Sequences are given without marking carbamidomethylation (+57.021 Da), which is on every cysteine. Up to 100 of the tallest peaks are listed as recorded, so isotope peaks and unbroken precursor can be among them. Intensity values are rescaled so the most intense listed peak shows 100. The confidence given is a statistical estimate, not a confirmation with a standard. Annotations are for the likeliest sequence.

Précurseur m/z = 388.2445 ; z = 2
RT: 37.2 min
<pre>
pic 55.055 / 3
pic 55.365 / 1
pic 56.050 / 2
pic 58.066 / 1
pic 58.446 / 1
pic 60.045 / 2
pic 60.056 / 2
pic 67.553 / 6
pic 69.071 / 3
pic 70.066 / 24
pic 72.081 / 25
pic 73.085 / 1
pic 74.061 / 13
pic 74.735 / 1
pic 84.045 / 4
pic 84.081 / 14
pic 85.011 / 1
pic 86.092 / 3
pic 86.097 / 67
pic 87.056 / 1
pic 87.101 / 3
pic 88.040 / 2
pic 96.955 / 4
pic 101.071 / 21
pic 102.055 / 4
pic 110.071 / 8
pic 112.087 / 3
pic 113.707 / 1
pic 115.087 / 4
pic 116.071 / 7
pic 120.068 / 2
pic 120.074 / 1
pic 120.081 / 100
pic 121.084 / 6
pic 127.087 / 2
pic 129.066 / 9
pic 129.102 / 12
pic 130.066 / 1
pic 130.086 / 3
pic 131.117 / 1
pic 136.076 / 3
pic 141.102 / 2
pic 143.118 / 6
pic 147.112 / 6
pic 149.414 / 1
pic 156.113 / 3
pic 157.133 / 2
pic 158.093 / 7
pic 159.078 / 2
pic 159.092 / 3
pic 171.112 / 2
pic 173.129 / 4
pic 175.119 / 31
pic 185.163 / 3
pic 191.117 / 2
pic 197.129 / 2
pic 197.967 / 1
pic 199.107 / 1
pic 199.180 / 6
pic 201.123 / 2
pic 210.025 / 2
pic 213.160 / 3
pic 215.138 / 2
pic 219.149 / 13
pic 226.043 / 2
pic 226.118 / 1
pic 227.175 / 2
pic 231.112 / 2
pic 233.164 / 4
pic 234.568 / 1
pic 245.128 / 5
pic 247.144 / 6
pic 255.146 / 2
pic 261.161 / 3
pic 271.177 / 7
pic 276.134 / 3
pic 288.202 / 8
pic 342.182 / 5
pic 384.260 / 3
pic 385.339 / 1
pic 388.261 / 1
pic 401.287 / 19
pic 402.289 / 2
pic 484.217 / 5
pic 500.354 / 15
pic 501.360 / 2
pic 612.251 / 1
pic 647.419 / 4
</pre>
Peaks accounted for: 120.08 is immonium F | 86.10 is immonium L/I | 175.12 is y1 | 72.08 is immonium V | 101.07 is a2 | 401.29 is y3 | 500.35 is y4 | 219.15 is int(FV-CO) | 129.07 is b2 | 288.20 is y2 | 158.09 is y1-NH3 | 271.18 is y2-NH3 | 199.18 is int(LL-CO) | 121.08 is immonium F iso1 | 247.14 is int(FV) | 647.42 is y5 | 213.16 is int(VL) | 87.10 is immonium L/I iso1 | 112.09 is immonium R-NH3 | 384.26 is y3-NH3 | 185.16 is int(VL-CO) | 276.13 is b3 | 227.18 is int(LL) | 501.36 is y4 iso1 | 402.29 is y3 iso1 | 73.09 is immonium V iso1
What it could be:
#1 GAFVLLR: 0.95
Mods: none
Chemical formula: C37H62N10O8
Monoisotopic mass: 774.4752 Da
Matched intensity: 63%
Cleavages seen: 5 of 6
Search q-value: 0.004
Measured neutral mass: 774.474 Da
Residues the ladder does not order: G1-A2

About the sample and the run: Digestion of the proteins employed trypsin. Frag. method: HCD.